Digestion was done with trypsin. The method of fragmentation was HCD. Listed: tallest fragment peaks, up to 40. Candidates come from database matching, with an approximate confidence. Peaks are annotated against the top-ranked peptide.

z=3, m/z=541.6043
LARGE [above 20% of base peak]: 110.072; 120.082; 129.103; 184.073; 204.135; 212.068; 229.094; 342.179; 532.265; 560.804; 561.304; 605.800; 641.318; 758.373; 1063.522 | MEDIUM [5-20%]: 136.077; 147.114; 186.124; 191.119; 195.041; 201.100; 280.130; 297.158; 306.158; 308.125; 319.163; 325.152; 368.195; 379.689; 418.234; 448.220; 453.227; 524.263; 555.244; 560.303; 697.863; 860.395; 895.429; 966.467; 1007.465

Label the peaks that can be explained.
147.114 is y1 | 204.135 is y2 | 319.163 is y3 | 418.234 is y4 | 758.373 is y7 | 379.689 is y7(2+) | 895.429 is y8 | 448.220 is y8(2+) | 966.467 is y9 | 1063.522 is y10 | 532.265 is y10(2+) | 605.800 is y11(2+) | 641.318 is y12(2+) | 697.863 is y13(2+) | 229.094 is b2 | 342.179 is b3 | 129.103 is y1-18 | 186.124 is y2-18 | 212.068 is b2-17 | 325.152 is b3-17 | 201.100 is a2 | 306.158 is internal-PAH | 453.227 is internal-FPAH | 555.244 is internal-PQDVD | 110.072 is imm. H | 120.082 is imm. F

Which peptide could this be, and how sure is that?
  NNLAFPAHPQDVDGK (0.99)

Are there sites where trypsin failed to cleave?
Missed cleavages: none.

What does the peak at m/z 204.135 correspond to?
The identity of the m/z 204.135 peak is y2: the last 2 residues (GK), charge 1+.

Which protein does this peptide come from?
NHS-like protein 1 (NHSL1, Q5SYE7), residues 526 to 540.